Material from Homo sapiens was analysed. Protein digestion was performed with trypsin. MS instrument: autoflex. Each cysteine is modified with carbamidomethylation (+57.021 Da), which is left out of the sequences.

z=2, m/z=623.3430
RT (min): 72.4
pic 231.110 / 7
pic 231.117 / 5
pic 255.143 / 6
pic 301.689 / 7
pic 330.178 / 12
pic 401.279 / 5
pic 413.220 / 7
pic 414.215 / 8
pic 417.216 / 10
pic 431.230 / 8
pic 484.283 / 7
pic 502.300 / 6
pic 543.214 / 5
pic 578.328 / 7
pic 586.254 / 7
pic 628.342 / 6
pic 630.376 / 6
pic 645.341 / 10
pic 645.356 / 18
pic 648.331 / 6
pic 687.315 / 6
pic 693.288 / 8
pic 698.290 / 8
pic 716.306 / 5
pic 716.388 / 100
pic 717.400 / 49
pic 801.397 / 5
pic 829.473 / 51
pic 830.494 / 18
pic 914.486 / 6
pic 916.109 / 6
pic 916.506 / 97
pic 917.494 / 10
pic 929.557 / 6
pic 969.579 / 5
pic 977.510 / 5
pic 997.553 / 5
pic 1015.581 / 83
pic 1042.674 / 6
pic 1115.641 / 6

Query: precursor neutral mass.
1244.671 Da, obtained as 2 × (m/z − 1.00728).

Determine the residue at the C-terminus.
Arginine, i.e. R.

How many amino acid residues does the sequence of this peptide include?
11 amino acid residues.

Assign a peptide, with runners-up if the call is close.
* MVVSIAEDLLR: secure

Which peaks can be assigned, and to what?
mz,ion
716.388,y6
916.506,y8
1015.581,y9
829.473,y7
645.356,y5
417.216,b4
628.342,y5-NH3
231.117,b2
401.279,y3
997.553,y9-H2O

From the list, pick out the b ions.
b2 and b4.

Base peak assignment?
The annotation at m/z 716.388 is y6, which stands for the last 6 residues (AEDLLR), charge 1+.

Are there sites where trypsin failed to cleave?
None.

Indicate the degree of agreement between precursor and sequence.
With a calculated m/z of 623.3472, the error comes to -6.7 ppm.